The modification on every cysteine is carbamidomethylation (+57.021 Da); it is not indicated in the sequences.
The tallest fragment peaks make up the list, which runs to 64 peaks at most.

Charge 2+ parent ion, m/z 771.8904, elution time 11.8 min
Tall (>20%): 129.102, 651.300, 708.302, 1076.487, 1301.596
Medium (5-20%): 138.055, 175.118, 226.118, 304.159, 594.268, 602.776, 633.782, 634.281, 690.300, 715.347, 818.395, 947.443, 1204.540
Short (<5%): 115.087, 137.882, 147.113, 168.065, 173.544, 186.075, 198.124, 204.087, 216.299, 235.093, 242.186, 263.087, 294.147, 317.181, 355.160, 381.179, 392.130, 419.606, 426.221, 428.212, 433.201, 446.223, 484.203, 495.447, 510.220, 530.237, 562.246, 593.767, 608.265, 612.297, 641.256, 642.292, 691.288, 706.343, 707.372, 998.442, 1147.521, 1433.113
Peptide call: LKPQEEKQEEER (0.99)
Mass error: -1.5 ppm; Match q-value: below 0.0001; Precursor neutral mass: 1541.766 Da; Residues the ladder does not order: none
Annotation:
175.118,y1
304.159,y2
433.201,y3
562.246,y4
690.300,y5
818.395,y6
947.443,y7
1076.487,y8
1204.540,y9
602.776,y9^2
1301.596,y10
651.300,y10^2
715.347,y11^2
242.186,b2
530.237,y8-NH3^2
593.767,y9-H2O^2
594.268,y9-NH3^2
642.292,y10-H2O^2
706.343,y11-H2O^2
707.372,b6-H2O
198.124,int(PQ-CO)
226.118,int(PQ)
355.160,int(PQE)
484.203,int(PQEE)
612.297,int(PQEEK)

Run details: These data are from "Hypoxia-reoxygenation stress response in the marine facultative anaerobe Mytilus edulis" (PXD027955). Source organism: Mytilus edulis. Sample details: material: digestive gland mitochondria; extract: phosphoprotein enrichment; treatment: hypoxia-reoxygenation (10 min anoxia, 15 min reoxygenation). Enzyme used for proteolysis: trypsin. The data come from Q Exactive.